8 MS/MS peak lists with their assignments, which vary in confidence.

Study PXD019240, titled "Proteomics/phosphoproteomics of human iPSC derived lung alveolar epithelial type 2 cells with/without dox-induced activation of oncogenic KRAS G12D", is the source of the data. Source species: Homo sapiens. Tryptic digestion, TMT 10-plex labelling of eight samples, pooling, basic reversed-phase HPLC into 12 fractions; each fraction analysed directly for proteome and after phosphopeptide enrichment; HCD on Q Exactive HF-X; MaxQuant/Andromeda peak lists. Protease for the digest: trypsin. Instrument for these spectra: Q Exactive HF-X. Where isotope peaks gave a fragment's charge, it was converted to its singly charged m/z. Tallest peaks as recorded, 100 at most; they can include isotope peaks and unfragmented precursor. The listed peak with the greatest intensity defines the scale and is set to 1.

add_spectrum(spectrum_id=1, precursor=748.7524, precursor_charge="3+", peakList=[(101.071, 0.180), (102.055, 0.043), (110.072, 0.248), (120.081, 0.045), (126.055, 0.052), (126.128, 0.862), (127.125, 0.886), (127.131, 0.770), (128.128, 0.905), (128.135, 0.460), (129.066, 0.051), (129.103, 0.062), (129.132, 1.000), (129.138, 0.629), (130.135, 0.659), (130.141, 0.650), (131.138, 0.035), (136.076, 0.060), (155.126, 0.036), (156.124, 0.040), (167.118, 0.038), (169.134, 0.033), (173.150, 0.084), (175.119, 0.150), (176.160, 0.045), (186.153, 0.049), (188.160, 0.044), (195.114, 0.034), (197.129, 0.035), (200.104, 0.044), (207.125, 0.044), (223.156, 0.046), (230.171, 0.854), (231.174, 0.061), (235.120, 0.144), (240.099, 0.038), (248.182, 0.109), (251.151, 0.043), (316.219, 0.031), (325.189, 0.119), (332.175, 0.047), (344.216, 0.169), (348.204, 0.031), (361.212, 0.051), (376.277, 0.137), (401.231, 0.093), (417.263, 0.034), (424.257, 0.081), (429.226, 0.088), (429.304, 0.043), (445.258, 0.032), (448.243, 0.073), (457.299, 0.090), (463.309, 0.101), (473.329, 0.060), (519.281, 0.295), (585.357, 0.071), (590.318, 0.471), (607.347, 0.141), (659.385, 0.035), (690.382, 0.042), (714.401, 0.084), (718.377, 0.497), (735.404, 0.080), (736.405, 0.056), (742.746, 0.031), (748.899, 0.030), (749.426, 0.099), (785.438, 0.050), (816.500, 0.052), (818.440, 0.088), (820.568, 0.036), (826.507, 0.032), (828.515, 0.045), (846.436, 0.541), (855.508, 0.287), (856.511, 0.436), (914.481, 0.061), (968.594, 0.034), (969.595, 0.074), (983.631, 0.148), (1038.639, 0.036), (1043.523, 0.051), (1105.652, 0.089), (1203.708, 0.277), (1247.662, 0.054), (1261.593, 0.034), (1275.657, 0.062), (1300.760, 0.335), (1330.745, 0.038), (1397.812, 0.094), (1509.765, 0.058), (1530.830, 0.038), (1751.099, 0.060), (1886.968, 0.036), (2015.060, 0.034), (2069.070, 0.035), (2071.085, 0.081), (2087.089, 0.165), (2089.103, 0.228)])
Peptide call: [TMT6plex]-MSAAQQPPPHIPVQVVGTR selected as M+2
Confidence: 99%
Share of listed intensity explained: 71%
Taxon: Homo sapiens
What each peak is:
175.119,y1
659.385,y6
855.508,y8
968.594,y9
1105.652,y10
361.212,b1
448.243,b2
519.281,b3
590.318,b4
718.377,b5
846.436,b6
690.382,a5
818.440,a6
325.189,internal PVQ
332.175,internal PPH
348.204,internal PHI
424.257,internal PVQV
429.226,internal PPPH
445.258,internal PPHI
101.071,imm. Q
110.072,imm. H
230.171,tag ion
126.128,reporter
127.125,reporter
127.131,reporter
128.128,reporter
128.135,reporter
129.132,reporter
129.138,reporter
130.135,reporter
130.141,reporter
131.138,reporter
231.174,tag ion M+1
856.511,y8 M+1
969.595,y9 M+1

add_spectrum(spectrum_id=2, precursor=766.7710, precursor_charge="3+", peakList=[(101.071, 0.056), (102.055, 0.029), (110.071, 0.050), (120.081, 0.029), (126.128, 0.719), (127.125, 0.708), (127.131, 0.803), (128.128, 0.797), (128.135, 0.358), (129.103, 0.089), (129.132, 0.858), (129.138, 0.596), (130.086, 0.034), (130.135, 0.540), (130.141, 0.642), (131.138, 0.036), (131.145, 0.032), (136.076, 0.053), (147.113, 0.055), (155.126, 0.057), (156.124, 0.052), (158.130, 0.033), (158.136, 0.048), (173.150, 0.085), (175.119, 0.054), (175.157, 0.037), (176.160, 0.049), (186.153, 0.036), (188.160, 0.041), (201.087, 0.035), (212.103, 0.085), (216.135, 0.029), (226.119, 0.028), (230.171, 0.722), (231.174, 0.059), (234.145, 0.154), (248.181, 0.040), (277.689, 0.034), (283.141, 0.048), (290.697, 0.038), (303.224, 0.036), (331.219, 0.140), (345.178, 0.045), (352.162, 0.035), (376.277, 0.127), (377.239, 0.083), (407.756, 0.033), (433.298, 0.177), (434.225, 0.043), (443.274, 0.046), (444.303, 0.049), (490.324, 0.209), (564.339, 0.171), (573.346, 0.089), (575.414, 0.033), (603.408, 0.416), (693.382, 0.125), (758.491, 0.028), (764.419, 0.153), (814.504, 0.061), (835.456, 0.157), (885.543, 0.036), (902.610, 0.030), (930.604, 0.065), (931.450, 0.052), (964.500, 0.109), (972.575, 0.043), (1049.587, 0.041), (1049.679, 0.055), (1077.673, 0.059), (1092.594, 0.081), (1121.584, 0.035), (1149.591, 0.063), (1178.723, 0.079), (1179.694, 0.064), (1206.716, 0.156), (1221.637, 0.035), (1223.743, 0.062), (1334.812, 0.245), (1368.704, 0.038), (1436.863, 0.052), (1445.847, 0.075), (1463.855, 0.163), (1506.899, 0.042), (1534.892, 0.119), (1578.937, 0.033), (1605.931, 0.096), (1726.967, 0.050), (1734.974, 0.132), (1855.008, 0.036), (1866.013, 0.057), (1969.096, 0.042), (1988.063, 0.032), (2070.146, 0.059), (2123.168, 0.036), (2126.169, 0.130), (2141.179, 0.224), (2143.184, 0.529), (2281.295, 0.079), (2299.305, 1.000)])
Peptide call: TIEK[TMT6plex]FEK[TMT6plex]EAAEMGK[TMT6plex]
Confidence: 99%
Share of listed intensity explained: 60%
What each peak is:
376.277,y1
433.298,y2
564.339,y3
693.382,y4
764.419,y5
835.456,y6
964.500,y7
1334.812,b7
1463.855,b8
1534.892,b9
1605.931,b10
1734.974,b11
1866.013,b12
1445.847,b8-H2O
1506.899,a9
102.055,imm. E
120.081,imm. F
230.171,tag ion
126.128,reporter
127.125,reporter
127.131,reporter
128.128,reporter
128.135,reporter
129.132,reporter
129.138,reporter
130.135,reporter
130.141,reporter
131.138,reporter
131.145,reporter
231.174,tag ion M+1

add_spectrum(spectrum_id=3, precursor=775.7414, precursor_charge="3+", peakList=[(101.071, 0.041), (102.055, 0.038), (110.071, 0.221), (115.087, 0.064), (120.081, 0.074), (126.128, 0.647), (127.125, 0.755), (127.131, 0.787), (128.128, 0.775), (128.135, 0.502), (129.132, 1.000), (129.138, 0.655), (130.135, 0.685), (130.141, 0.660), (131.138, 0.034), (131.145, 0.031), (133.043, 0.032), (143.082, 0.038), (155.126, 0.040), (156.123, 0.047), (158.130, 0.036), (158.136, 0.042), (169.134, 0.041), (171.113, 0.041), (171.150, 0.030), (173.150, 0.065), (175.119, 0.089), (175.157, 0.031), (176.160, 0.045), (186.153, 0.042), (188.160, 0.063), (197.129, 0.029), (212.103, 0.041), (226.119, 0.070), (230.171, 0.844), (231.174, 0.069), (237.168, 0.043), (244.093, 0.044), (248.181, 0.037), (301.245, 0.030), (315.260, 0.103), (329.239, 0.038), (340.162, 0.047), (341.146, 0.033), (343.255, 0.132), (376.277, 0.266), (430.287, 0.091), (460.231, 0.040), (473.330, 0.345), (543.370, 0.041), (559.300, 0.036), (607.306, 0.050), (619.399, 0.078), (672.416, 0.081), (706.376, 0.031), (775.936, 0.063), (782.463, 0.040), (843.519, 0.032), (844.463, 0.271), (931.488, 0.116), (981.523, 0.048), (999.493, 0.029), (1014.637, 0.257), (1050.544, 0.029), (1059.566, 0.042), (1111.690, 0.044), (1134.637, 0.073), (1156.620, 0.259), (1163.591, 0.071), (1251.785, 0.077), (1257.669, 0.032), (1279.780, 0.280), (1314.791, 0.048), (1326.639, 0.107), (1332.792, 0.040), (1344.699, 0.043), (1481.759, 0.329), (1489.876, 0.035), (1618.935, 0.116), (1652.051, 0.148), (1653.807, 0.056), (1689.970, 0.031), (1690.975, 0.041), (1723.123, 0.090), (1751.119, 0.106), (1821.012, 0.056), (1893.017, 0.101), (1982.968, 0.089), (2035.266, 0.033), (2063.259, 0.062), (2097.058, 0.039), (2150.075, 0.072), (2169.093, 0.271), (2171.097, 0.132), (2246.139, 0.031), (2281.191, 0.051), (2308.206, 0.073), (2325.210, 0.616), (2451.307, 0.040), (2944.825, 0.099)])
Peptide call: no confident match

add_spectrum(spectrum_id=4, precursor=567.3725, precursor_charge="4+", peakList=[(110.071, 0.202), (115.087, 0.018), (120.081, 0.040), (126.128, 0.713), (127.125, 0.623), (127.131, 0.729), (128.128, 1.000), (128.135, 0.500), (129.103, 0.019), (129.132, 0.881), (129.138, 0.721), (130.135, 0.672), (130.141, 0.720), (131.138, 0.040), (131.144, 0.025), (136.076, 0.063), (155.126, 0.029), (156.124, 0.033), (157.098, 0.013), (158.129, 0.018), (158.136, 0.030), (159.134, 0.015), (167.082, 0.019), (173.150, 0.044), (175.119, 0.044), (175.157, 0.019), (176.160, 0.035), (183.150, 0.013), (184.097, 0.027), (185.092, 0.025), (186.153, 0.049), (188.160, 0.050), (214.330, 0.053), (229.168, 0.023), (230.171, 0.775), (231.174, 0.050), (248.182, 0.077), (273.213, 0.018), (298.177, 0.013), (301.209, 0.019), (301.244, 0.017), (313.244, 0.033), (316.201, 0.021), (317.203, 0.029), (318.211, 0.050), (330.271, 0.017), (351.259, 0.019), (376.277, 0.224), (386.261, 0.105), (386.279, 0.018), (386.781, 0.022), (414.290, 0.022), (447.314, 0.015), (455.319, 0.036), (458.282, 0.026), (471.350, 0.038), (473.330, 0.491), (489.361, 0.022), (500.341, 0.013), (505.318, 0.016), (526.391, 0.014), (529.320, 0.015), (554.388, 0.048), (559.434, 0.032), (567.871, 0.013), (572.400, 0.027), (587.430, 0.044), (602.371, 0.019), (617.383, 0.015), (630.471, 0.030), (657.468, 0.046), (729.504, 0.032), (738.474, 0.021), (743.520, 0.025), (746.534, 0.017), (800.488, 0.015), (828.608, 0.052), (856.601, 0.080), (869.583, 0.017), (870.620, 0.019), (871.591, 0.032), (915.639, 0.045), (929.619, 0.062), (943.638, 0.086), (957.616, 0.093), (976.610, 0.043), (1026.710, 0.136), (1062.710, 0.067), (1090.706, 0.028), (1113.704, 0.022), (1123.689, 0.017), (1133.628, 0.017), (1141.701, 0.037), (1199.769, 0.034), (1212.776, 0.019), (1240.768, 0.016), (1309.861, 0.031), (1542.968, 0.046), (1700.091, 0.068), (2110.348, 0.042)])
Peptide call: [TMT6plex]-K[Succinyl]AAK[TMT6plex]PSVPK[TMT6plex]VPK[TMT6plex]
Confidence: 90%
Share of listed intensity explained: 78%
Taxon: Homo sapiens
What each peak is:
376.277,y1
473.330,y2
572.400,y3
1026.710,y5
1309.861,y8
869.583,y10++
458.282,b1
529.320,b2
957.616,b4
1141.701,b6
1240.768,b7
455.319,y2-H2O
554.388,y3-H2O
1123.689,b6-H2O
929.619,a4
1113.704,a6
1212.776,a7
500.341,internal AAK[TMT6plex]
738.474,internal PSVPK[TMT6plex]
230.171,tag ion
126.128,reporter
127.125,reporter
127.131,reporter
128.128,reporter
128.135,reporter
129.132,reporter
129.138,reporter
130.135,reporter
130.141,reporter
131.138,reporter
131.144,reporter
231.174,tag ion M+1

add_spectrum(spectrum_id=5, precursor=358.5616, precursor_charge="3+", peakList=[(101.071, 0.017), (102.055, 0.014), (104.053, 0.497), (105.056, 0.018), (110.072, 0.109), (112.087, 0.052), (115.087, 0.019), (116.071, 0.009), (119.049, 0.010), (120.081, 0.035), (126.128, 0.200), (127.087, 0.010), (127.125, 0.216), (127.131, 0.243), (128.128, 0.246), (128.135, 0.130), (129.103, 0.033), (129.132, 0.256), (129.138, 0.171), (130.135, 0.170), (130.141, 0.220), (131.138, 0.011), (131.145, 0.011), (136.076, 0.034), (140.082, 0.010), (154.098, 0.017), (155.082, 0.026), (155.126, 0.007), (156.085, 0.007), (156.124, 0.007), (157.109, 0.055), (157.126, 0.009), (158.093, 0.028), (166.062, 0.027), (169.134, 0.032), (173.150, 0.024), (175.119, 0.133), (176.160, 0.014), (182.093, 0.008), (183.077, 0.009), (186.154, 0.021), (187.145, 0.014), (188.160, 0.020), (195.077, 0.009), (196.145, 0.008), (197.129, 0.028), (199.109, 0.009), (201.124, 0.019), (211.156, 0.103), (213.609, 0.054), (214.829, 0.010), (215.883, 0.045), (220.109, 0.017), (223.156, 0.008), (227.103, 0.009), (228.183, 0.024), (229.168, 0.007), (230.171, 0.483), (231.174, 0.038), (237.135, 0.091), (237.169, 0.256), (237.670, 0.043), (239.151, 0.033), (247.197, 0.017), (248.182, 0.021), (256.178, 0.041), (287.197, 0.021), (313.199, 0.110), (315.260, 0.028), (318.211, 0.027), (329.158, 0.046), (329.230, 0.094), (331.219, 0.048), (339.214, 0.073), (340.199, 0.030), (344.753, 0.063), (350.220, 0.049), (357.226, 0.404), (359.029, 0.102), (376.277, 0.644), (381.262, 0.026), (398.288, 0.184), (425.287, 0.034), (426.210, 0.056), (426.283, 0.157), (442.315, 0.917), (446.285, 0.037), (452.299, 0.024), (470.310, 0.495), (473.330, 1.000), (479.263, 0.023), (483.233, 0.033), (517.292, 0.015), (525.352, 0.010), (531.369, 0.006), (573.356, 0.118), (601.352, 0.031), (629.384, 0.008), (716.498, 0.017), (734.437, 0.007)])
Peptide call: RVTIMPK[TMT6plex]
Confidence: 90%
Share of listed intensity explained: 72%
What each peak is:
376.277,y1
473.330,y2
237.169,y2++
256.178,b2
470.310,b4
601.352,b5
239.151,b2-NH3
120.081,b2-NH3++
339.214,b3-H2O
340.199,b3-NH3
452.299,b4-H2O
228.183,a2
329.230,a3
442.315,a4
573.356,a5
201.124,internal VT
104.053,imm. M
112.087,imm. R-NH3
230.171,tag ion
126.128,reporter
127.125,reporter
127.131,reporter
128.128,reporter
128.135,reporter
129.132,reporter
129.138,reporter
130.135,reporter
130.141,reporter
131.138,reporter
131.145,reporter
105.056,imm. M M+1
231.174,tag ion M+1
237.670,y2++ M+1

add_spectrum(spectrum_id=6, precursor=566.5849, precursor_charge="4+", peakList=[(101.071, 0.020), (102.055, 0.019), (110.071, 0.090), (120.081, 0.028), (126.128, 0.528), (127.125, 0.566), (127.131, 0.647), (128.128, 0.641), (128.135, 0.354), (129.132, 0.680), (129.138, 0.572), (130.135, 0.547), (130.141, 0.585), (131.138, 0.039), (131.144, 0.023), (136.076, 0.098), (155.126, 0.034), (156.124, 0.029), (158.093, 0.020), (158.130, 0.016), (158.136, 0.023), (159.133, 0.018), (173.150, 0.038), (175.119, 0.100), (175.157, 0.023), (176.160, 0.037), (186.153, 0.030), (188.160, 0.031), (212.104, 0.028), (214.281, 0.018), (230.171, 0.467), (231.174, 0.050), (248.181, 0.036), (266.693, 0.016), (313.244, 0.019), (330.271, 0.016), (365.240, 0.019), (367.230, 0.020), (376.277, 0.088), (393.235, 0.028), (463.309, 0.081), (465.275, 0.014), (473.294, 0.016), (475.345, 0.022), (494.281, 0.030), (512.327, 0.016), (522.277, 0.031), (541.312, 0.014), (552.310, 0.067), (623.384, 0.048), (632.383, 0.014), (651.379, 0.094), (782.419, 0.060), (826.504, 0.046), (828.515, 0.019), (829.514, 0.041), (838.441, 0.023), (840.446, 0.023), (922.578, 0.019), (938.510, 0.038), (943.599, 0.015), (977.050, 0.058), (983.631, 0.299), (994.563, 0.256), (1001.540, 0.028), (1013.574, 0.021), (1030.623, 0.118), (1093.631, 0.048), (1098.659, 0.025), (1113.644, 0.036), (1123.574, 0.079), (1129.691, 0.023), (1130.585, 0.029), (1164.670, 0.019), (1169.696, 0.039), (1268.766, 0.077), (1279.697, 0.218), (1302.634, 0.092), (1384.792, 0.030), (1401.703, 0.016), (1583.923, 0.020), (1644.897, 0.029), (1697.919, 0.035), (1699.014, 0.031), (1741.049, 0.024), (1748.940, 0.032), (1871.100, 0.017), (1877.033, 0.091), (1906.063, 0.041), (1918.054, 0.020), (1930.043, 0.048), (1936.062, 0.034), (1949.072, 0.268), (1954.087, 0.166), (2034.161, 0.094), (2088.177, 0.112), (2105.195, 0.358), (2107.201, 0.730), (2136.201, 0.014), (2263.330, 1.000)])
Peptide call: [TMT6plex]-YEK[TMT6plex]DVADYK[TMT6plex]SK[TMT6plex] selected as M+1
Confidence: 99%
Share of listed intensity explained: 59%
Taxon: Homo sapiens
What each peak is:
376.277,y1
463.309,y2
983.631,y4
1098.659,y5
1169.696,y6
1268.766,y7
1741.049,y9
393.235,b1
522.277,b2
994.563,b4
1093.631,b5
1164.670,b6
1279.697,b7
365.240,a1
494.281,a2
102.055,imm. E
136.076,imm. Y
230.171,tag ion
126.128,reporter
127.125,reporter
127.131,reporter
128.128,reporter
128.135,reporter
129.132,reporter
129.138,reporter
130.135,reporter
130.141,reporter
131.138,reporter
131.144,reporter
231.174,tag ion M+1

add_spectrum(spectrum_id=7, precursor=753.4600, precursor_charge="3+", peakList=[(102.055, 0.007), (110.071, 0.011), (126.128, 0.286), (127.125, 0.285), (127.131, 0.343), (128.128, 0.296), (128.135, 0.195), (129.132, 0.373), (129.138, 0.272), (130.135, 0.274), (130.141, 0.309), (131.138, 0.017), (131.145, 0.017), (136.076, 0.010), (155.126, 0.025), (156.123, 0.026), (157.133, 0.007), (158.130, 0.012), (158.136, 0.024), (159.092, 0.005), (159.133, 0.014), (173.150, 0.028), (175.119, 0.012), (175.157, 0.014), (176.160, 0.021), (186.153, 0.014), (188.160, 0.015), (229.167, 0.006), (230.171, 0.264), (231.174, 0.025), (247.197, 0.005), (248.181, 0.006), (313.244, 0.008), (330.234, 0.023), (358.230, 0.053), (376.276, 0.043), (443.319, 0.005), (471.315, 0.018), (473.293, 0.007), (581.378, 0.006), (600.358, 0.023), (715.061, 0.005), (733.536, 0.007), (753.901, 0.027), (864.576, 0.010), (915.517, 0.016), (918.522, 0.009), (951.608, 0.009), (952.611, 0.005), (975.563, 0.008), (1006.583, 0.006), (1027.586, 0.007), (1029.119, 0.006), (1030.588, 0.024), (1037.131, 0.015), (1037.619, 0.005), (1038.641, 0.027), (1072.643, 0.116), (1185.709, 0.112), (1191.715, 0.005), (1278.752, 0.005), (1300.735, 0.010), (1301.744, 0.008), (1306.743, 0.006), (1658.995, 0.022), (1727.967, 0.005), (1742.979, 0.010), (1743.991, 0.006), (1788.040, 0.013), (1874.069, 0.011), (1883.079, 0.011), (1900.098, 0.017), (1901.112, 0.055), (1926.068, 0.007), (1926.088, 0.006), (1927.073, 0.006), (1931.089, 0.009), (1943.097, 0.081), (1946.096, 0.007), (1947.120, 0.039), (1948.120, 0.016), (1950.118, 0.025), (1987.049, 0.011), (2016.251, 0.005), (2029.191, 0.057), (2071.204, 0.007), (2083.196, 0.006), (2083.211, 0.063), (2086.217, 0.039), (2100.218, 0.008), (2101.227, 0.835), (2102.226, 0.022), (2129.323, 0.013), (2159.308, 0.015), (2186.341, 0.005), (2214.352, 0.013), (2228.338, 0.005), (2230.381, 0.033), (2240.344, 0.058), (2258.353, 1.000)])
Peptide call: [TMT6plex]-QLEK[TMT6plex]DFSSMK[TMT6plex]K[TMT6plex] selected as M+1
Confidence: 90%
Share of listed intensity explained: 54%
Taxon: Homo sapiens
What each peak is:
376.276,y1
733.536,y2
864.576,y3
951.608,y4
1038.641,y5
1185.709,y6
1300.735,y7
358.230,b1
471.315,b2
600.358,b3
1072.643,b5
1306.743,b7
1883.079,y10-NH3
330.234,a1
443.319,a2
1278.752,a7
102.055,imm. E
230.171,tag ion
126.128,reporter
127.125,reporter
127.131,reporter
128.128,reporter
128.135,reporter
129.132,reporter
129.138,reporter
130.135,reporter
130.141,reporter
131.138,reporter
131.145,reporter
231.174,tag ion M+1
952.611,y4 M+1
1301.744,y7 M+1

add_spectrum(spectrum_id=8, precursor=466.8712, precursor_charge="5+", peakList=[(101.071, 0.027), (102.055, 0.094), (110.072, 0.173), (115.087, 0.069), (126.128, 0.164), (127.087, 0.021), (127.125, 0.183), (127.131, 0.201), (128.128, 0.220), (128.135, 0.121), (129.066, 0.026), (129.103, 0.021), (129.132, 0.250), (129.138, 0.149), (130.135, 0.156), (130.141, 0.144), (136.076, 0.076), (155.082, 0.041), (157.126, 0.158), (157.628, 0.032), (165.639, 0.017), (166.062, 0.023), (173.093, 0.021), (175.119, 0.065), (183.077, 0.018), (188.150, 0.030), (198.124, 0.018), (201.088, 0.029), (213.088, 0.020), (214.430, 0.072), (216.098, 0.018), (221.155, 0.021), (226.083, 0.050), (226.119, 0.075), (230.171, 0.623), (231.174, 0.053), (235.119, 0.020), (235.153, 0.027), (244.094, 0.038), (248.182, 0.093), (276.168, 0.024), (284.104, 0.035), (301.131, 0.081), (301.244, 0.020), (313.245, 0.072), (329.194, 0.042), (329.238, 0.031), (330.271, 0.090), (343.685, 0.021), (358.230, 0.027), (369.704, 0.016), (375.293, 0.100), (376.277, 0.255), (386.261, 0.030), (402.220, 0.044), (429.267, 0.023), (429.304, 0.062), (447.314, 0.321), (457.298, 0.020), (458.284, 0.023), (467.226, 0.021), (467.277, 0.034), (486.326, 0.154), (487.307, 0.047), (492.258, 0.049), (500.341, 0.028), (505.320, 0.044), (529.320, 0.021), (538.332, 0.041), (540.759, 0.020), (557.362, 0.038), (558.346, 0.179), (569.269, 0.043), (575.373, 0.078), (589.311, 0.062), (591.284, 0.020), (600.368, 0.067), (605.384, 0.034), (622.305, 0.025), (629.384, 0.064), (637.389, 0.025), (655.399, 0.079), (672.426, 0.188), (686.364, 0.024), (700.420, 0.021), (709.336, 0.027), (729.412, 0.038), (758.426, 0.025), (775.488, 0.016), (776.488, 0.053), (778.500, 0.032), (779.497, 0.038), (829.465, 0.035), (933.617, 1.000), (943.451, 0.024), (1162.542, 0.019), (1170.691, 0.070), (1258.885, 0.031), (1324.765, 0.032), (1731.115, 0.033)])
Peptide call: K[TMT6plex]QNEAAK[TMT6plex]EAETPQAK[TMT6plex]
Confidence: 60%
Close rivals: [TMT6plex]-KQNEAAK[TMT6plex]EAETPQAK[TMT6plex] - 35%
Taxon: Homo sapiens
What each peak is, taking the likeliest candidate:
376.277,y1
447.314,y2
575.373,y3
672.426,y4
486.326,b2
600.368,b3
729.412,b4
429.304,y2-H2O
557.362,y3-H2O
558.346,y3-NH3
655.399,y4-NH3
235.153,b2-NH3++
330.271,a1
500.341,internal AAK[TMT6plex]
629.384,internal EAAK[TMT6plex]
101.071,imm. Q
102.055,imm. E
230.171,tag ion
126.128,reporter
127.125,reporter
127.131,reporter
128.128,reporter
128.135,reporter
129.132,reporter
129.138,reporter
130.135,reporter
130.141,reporter
231.174,tag ion M+1